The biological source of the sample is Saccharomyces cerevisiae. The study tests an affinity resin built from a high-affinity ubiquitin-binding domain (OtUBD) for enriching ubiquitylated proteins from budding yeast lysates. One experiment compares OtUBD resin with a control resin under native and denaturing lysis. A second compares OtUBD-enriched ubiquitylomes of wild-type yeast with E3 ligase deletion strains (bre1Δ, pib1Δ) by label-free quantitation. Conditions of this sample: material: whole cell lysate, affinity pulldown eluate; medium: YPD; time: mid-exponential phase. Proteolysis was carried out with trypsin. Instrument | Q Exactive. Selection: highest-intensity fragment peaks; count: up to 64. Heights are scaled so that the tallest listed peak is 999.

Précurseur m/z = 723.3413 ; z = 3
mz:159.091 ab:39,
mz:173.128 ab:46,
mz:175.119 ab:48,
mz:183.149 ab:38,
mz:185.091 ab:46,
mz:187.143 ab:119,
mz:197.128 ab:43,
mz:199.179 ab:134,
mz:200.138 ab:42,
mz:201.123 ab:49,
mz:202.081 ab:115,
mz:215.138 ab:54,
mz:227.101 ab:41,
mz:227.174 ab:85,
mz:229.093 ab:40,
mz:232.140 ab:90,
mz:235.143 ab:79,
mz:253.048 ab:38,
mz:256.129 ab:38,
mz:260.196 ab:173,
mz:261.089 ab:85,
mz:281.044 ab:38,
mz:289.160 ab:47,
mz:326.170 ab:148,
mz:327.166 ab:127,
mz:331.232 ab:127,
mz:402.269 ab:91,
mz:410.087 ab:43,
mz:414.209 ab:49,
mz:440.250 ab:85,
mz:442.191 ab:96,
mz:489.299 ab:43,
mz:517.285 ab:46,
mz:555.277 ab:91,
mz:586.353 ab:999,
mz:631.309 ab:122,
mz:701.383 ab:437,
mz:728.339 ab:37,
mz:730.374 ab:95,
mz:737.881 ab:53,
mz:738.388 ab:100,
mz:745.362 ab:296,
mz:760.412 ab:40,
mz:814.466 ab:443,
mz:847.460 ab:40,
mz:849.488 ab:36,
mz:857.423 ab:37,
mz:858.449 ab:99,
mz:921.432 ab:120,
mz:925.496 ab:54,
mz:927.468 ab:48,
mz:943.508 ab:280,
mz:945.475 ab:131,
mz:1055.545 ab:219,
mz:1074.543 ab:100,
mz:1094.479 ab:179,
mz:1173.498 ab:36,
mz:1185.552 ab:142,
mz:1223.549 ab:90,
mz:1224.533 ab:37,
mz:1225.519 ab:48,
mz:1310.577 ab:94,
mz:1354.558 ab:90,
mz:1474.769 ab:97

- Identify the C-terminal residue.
  It is lysine (K).

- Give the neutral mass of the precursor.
  Applying (m/z − 1.00728) × 3 yields 2167.002 Da.

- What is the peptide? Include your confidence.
  KVTGMNNLSC[Methylthio]MEIDPSAALK (90%)

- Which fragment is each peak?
  173.128 -> int. VT-CO, 185.091 -> int. PS, 201.123 -> int. VT, 229.093 -> int. NN, 253.048 -> int. C[Methylthio]M-CO, 256.129 -> int. PSA, 260.196 -> y2, 261.089 -> int. ME, 281.044 -> int. C[Methylthio]M, 326.170 -> int. IDP, 327.166 -> int. PSAA, 331.232 -> y3, 402.269 -> y4, 410.087 -> int. C[Methylthio]ME, 440.250 -> int. PSAAL, 489.299 -> y5, 517.285 -> b5, 586.353 -> y6, 701.383 -> y7, 728.339 -> b7-NH3, 745.362 -> b7, 814.466 -> y8, 858.449 -> b8, 925.496 -> y9-H2O, 927.468 -> b9-H2O, 943.508 -> y9, 945.475 -> b9, 1074.543 -> y10, 1094.479 -> b10, 1223.549 -> y11, 1225.519 -> b11, 1310.577 -> y12, 1354.558 -> b12

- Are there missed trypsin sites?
  Yes; the enzyme missed 1, after K1.

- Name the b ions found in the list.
  b5, b7, b8, b9, b10, b11 and b12.

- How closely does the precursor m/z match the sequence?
  The m/z should be 723.3455 in theory, so the error is -5.8 ppm.

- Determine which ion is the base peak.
  The peak at m/z 586.353 is y6: the last 6 residues (PSAALK), charge 1+.